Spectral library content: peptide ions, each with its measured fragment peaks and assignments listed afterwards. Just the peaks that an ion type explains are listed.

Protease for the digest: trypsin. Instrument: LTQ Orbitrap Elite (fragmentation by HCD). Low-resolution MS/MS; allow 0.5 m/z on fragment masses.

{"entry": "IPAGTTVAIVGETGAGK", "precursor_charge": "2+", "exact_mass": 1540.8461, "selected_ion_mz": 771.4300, "peakList": [[147.1,7,"y1"],[183.2,8,"a2"],[204.1,13,"y2"],[211.2,18,"b2"],[282.2,14,"b3"],[315.2,6,"y4-NH3"],[332.1,11,"y4"],[412.3,9,"a5"],[433.2,17,"y5"],[440.3,7,"b5"],[562.3,8,"y6"],[619.4,35,"y7"],[620.3,8,"y7 isotope"],[715.1,100,"y16^2+"],[718.4,34,"y8"],[719.2,11,"y8 isotope"],[762.3,12,"p-H2O^2+"],[831.5,22,"y9"],[884.5,7,"y10-H2O"],[902.5,44,"y10"],[903.6,18,"y10 isotope"],[1001.6,15,"y11"],[1002.6,8,"y11 isotope"],[1102.7,19,"y12"],[1103.7,9,"y12 isotope"],[1203.8,9,"y13"],[1260.7,18,"y14"],[1261.8,11,"y14 isotope"],[1331.8,22,"y15"],[1332.8,16,"y15 isotope"]]}
Conf.: secure

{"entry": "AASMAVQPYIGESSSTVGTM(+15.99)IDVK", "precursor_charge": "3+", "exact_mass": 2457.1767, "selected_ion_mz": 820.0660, "peakList": [[230.1,17,"b3"],[246.1,25,"y2"],[343.1,16,"b4-H2O or y3-H2O"],[361.2,33,"y3 or b4"],[432.2,32,"b5"],[474.2,16,"y4"],[503.2,17,"a6"],[513.3,20,"b6-H2O"],[531.2,46,"b6"],[532.2,18,"b6 isotope"],[621.0,15,"y12^2+"],[659.3,37,"b7"],[660.2,15,"b7 isotope"],[779.4,100,"y7"],[780.5,45,"y7 isotope"],[878.6,30,"y8"],[900.7,48,"y17^2+"],[979.5,26,"y9"],[1032.5,32,"b10"],[1066.6,29,"y10"],[1067.6,16,"y10 isotope"]]}
Conf.: secure

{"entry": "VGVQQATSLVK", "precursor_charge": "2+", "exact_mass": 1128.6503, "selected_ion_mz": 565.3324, "peakList": [[129.1,24,"a2 or y1-H2O"],[147.1,39,"y1"],[157.1,31,"b2"],[228.1,36,"a3 or y2-H2O"],[246.2,20,"y2"],[256.1,39,"b3"],[356.2,10,"a4"],[384.2,23,"b4"],[437.9,48,"y8^2+"],[446.3,33,"y4"],[487.4,26,"y9^2+"],[512.3,9,"b5"],[547.4,45,"y5"],[548.3,10,"y5 isotope"],[556.3,9,"p-H2O^2+"],[618.4,81,"y6"],[619.4,18,"y6 isotope"],[728.5,18,"y7-H2O"],[729.4,23,"y7-NH3"],[746.5,96,"y7"],[747.5,34,"y7 isotope"],[754.4,27,"b8-NH3"],[874.6,100,"y8"],[875.6,32,"y8 isotope"],[973.6,17,"y9"],[1030.7,44,"y10"],[1031.7,30,"y10 isotope"]]}
Conf.: secure

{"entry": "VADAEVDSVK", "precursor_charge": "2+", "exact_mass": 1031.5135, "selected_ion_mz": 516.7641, "peakList": [[129.1,3,"y1-H2O"],[143.1,53,"a2"],[147.1,6,"y1"],[171.1,47,"b2"],[246.2,2,"y2"],[286.1,17,"b3"],[316.1,4,"y3-NH3"],[329.1,2,"a4"],[333.2,10,"y3"],[357.2,2,"b4"],[448.3,9,"y4"],[468.3,2,"b5-H2O"],[486.2,3,"b5"],[547.3,18,"y5"],[548.4,4,"y5 isotope"],[658.4,2,"y6-H2O"],[676.4,20,"y6"],[677.4,7,"y6 isotope"],[747.4,25,"y7"],[748.4,9,"y7 isotope"],[787.4,2,"b8"],[844.5,3,"y8-H2O"],[862.5,100,"y8"],[863.5,41,"y8 isotope"],[933.5,52,"y9"],[934.5,23,"y9 isotope"]]}
Conf.: secure

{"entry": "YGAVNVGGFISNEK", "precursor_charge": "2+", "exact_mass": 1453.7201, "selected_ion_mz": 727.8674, "peakList": [[147.1,4,"y1"],[193.1,5,"a2"],[221.1,50,"b2"],[276.2,4,"y2"],[292.1,69,"b3"],[363.2,16,"a4"],[390.3,13,"y3"],[460.2,21,"y4-NH3"],[477.2,32,"y4"],[478.2,5,"y4 isotope"],[488.3,20,"b5-NH3"],[489.2,5,"b5-NH3 isotope"],[505.3,11,"b5"],[576.3,5,"a6"],[587.4,6,"b6-NH3"],[590.3,12,"y5"],[591.3,3,"y5 isotope"],[604.3,8,"b6"],[737.4,7,"y6"],[794.4,14,"y7"],[795.3,4,"y7 isotope"],[833.4,4,"y8-H2O"],[834.4,4,"y8-NH3"],[851.4,100,"y8"],[852.5,29,"y8 isotope"],[950.5,26,"y9"],[951.6,8,"y9 isotope"],[1064.6,47,"y10"],[1065.6,27,"b11"],[1163.7,14,"y11"],[1164.8,6,"y11 isotope"]]}
Conf.: secure

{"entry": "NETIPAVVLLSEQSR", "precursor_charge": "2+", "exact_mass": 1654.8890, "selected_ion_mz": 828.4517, "peakList": [[216.1,4,"a2"],[226.1,8,"b2-H2O"],[244.2,28,"b2"],[327.1,50,"b3-H2O"],[345.1,13,"b3"],[390.2,3,"y3"],[440.2,11,"b4-H2O"],[519.4,3,"y4"],[606.3,6,"y5"],[607.4,2,"y5 isotope"],[656.5,2,"y12^2+"],[719.5,4,"y6"],[832.5,8,"y7"],[833.5,3,"y7 isotope"],[931.6,9,"y8"],[932.5,2,"y8 isotope"],[1030.6,5,"y9"],[1180.8,2,"y11-H2O"],[1198.7,100,"y11"],[1199.8,48,"y11 isotope"],[1311.8,3,"y12"],[1312.9,2,"y12 isotope"],[1412.8,4,"y13"]]}
Conf.: secure